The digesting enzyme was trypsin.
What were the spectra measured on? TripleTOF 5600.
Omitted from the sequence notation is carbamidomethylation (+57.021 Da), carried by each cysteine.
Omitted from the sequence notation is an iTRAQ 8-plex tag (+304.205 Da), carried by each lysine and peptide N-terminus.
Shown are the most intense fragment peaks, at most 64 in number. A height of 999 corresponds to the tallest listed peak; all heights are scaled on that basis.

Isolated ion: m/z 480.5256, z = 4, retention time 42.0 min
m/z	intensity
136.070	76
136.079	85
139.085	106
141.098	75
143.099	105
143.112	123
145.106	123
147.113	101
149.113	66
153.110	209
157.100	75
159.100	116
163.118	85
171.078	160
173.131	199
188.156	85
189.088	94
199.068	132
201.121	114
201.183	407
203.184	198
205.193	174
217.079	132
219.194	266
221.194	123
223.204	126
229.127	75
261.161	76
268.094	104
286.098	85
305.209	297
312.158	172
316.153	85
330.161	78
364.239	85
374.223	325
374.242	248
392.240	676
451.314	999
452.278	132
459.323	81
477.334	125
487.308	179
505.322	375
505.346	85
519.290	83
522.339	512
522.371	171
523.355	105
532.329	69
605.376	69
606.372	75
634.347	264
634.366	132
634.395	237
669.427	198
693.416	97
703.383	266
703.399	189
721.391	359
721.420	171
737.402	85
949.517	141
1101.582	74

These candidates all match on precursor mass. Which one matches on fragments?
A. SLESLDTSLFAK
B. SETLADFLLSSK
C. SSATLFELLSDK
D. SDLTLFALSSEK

A - SLESLDTSLFAK.

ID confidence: high
Fragment matches:
451.314  y1
669.427  y3
392.240  b1
505.322  b2
634.366  b3
721.391  b4
949.517  b6
487.308  b2-H2O
703.399  b4-H2O
477.334  a2
606.372  a3
330.161  internal-LES
305.209  intact tag